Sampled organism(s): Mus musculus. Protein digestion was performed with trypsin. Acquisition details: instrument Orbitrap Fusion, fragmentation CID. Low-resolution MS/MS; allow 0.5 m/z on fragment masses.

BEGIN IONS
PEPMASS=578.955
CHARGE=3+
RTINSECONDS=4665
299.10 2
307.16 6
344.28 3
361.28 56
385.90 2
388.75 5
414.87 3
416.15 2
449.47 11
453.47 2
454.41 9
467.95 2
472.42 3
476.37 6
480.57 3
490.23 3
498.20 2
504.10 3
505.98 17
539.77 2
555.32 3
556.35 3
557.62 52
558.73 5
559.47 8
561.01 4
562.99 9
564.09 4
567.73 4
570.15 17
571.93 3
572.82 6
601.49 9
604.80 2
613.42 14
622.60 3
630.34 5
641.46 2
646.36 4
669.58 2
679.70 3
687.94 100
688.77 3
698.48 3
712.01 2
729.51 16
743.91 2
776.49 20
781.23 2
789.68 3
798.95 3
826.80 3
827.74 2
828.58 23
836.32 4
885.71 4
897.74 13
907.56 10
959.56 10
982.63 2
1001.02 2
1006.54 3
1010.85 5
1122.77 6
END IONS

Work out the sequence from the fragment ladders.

The neutral mass calculated from the precursor m/z 578.955 and charge 3+ is 1733.843 Da.

We read the y series from the C-terminus, starting from water plus a proton (19.018):
y2 361.28: +342.26 = a gap consistent with R + W
y3 476.37: +115.09 = D
y4 613.42: +137.05 = H
y5 776.49: +163.07 = Y
y6 907.56: +131.07 = M
y7 1006.54: +98.98 = V
From the end of the y ladder to the whole peptide (MH+): 728.31 = a gap of unknown composition

For the b series, read from the N-terminus and start from a proton (1.007):
b2 472.42: +471.41 = a gap consistent with E + L/I, or N + Q, after taking off the terminal +229.16
b3 601.49: +129.07 = E
b4 729.51: +128.02 = Q
b5 828.58: +99.07 = V
b6 959.56: +130.98 = M
b7 1122.77: +163.21 = Y

The steps fix [471.41 Da]EQVMYHD[342.26 Da], where a mass stands for residues that they leave open.

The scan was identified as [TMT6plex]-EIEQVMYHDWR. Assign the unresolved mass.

[TMT6plex]-EI accounts for the 471.41 gap (calc. 471.290).
WR accounts for the 342.26 gap (calc. 342.180).
Peptide mass: 1733.840 Da (calculated).

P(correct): 99%
Fragment assignments:
- b9(2+), 687.94
- y2, 361.28
- b5, 828.58
- y5, 776.49
- b4, 729.51
- y4, 613.42
- y6, 907.56
- b6, 959.56
- b3, 601.49
- b2-H2O or y6(2+), 454.41
- b7, 1122.77
- y3, 476.37
- y7, 1006.54
- b2, 472.42
- y2-NH3, 344.28
- b5(2+), 414.87